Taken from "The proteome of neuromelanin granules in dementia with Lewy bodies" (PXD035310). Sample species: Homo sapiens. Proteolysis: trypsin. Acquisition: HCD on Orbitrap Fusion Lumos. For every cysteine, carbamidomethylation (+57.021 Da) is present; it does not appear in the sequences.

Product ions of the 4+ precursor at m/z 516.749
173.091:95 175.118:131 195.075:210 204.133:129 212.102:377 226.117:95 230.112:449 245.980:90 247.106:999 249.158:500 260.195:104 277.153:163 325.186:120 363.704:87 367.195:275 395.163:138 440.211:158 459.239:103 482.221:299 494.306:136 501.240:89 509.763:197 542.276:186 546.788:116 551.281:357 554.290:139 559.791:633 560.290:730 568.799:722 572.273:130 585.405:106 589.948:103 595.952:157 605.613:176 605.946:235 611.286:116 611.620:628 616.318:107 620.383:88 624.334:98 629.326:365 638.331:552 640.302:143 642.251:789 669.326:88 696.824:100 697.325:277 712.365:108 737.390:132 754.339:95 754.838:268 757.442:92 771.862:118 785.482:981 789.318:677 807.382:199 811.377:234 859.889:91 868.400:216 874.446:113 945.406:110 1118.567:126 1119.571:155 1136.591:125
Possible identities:
1. RPPGVLHCTTK(+27.99)FCDYGK | 90%
Formula: C90H138N26O26S2 | Intensity explained: 32% | Bonds covered: 10 of 16 | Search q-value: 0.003 | Species: Homo sapiens | Stretches of unproven order: R1-L6, G16-K17
Marked peaks: 204.133 = y2, 367.195 = y3, 482.221 = y4, 642.251 = y5, 789.318 = y6, 395.163 = y6²⁺, 945.406 = y7, 620.383 = b6, 757.442 = b7, 459.239 = b8²⁺, 509.763 = b9²⁺, 1119.571 = b10, 560.290 = b10²⁺, 638.331 = b11²⁺, 551.281 = b10-H2O²⁺, 629.326 = b11-H2O²⁺